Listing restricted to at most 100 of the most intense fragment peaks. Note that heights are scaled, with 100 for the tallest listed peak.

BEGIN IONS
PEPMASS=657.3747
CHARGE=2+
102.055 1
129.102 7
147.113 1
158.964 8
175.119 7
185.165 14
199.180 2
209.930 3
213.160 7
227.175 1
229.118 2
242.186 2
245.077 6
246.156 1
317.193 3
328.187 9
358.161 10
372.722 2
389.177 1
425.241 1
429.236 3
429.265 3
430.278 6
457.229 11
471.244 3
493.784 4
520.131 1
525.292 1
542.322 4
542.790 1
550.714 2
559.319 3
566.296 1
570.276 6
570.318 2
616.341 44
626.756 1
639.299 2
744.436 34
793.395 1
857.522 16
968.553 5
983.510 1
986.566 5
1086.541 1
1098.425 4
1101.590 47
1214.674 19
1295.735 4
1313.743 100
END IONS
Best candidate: VLDELKGEIAAR
P(correct): 0.99
Other candidates: none found
Modified residues: none | Chemical formula: C57H100N16O19 | Matched intensity: 88% | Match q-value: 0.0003 | Source protein: ABC uptake transporter, ATP-binding protein (NVIE_025900, A0A060HTU7) | Protein's organism: Nitrososphaera viennensis | Residues whose order the peaks leave open: none
Fragment annotation: immonium E = 102.055, y1 = 175.119, a2 = 185.165, b2 = 213.160, int LD = 229.118, int LK = 242.186, int DE = 245.077, y2 = 246.156, y3 = 317.193, b3 = 328.187, int LDE = 358.161, y7(2+) = 372.722, a4 = 429.236, y8(2+) = 429.265, y4 = 430.278, b4 = 457.229, int LDEL = 471.244, y9(2+) = 493.784, a5 = 542.322, y10-NH3(2+) = 542.790, y5 = 559.319, b5 = 570.318, y6 = 616.341, y7 = 744.436, y8 = 857.522, y9-H2O = 968.553, y9 = 986.566, y10 = 1101.590, y11 = 1214.674, prec = 1313.743

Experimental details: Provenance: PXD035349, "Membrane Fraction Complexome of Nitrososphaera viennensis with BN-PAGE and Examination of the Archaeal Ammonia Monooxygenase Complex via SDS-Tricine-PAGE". The sample was taken from Nitrososphaera viennensis EN76. The study characterises the membrane protein complexes of the ammonia-oxidizing archaeon Nitrososphaera viennensis to determine the subunit composition of the ammonia monooxygenase (AMO) complex. Membrane proteins from bioreactor-grown cells were separated by blue native PAGE, and gel bands were analysed by proteomics. The main AMO band was further resolved by SDS-Tricine-PAGE, and an AmoC band was digested with trypsin, chymotrypsin or GluC to distinguish AmoC homologs. Sample conditions: strain: EN76; material: membrane fraction; medium: freshwater medium with ammonium chloride and pyruvate; setting: continuous bioreactor culture; extract: n-dodecyl-beta-D-maltoside solubilised membrane proteins, gel bands. Cleaved with trypsin. The instrument in this experiment was Q Exactive HF. Processing: isotope clusters collapsed and converted to charge 1; other peaks left as measured.